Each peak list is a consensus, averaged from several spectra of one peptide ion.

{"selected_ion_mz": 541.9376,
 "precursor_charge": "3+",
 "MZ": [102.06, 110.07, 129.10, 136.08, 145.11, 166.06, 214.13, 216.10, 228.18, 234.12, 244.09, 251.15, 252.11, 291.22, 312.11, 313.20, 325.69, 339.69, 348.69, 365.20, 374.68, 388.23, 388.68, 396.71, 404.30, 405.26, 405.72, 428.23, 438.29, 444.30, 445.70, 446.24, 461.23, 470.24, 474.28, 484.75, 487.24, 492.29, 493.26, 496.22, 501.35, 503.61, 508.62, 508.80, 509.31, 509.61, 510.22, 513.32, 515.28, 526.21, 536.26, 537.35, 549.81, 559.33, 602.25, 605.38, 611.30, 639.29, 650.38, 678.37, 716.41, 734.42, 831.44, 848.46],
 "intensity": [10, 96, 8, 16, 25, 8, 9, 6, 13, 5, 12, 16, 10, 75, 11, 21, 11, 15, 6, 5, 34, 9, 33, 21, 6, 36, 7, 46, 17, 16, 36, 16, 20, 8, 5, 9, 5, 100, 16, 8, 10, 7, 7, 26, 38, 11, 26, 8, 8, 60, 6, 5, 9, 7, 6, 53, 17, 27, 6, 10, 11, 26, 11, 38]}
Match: [iTRAQ4plex]-S[Phospho]VDIHNELSNK[iTRAQ4plex] (confidence 0.99)
Elemental formula: C60[13C]6H111N18[15N]2O25P
Explained intensity: 74%
Organism: Plasmodium falciparum
Stretches of unproven order: V2-D3
Fragment assignments: imm E (102.06), imm H (110.07), intact tag (145.11), int NE-CO (216.10), int NE (244.09), int IH (251.15), int HN (252.11), y1 (291.22), b1 (312.11), b2-H3PO4 (313.20), b5-H3PO4^2+ (339.69), int IHN (365.20), y2-NH3 (388.23), b5^2+ (388.68), b6-H3PO4^2+ (396.71), y2 (405.26), b3-H3PO4 (428.23), b6^2+ (445.70), b7-H3PO4^2+ (461.23), y3-H2O (474.28), y7-NH3^2+ (484.75), y3 (492.29), y7^2+ (493.26), b7^2+ (510.22), b3 (526.21), parent-NH3^3+ (536.26), y8^2+ (549.81), y4 (605.38), a4 (611.30), b4 (639.29), b5-H3PO4 (678.37), y5-H2O (716.41), y5 (734.42), y6-NH3 (831.44), y6 (848.46)

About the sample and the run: The sample analysed here came from Plasmodium falciparum. How were the ions fragmented? By HCD.